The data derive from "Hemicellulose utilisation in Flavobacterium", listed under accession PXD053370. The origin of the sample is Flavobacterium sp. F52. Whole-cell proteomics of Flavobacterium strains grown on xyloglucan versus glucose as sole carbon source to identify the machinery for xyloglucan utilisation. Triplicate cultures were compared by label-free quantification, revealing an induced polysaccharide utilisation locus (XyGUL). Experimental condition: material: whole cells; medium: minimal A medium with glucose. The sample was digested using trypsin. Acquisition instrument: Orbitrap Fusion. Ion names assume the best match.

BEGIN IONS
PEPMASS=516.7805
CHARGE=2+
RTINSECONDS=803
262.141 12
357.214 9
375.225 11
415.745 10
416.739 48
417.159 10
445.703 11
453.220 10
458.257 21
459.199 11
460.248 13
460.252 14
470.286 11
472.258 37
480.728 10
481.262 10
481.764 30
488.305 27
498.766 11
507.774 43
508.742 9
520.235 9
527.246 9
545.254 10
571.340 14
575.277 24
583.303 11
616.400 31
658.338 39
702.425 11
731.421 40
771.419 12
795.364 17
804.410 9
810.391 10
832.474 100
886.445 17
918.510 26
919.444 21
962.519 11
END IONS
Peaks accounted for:
| m/z | ion |
|---|---|
| 262.14 | y2 |
| 357.21 | y3-H2O |
| 375.23 | y3 |
| 416.74 | y7²⁺ |
| 417.16 | b4 |
| 458.26 | int(TDKI) |
| 472.26 | y8-H2O²⁺ |
| 481.26 | y8²⁺ |
| 488.31 | y4 |
| 507.77 | p-H2O²⁺ |
| 527.25 | b5-H2O |
| 545.25 | b5 |
| 616.40 | y5 |
| 658.34 | b6 |
| 731.42 | y6 |
| 771.42 | b7 |
| 832.47 | y7 |
| 886.45 | b8 |
Potential peptides:
1) AETDKIIDK: 0.99
Molecular formula: C44H77N11O17
Error: -3.3 ppm
Bonds covered: 8 of 8
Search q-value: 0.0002
Residues whose order the peaks leave open: none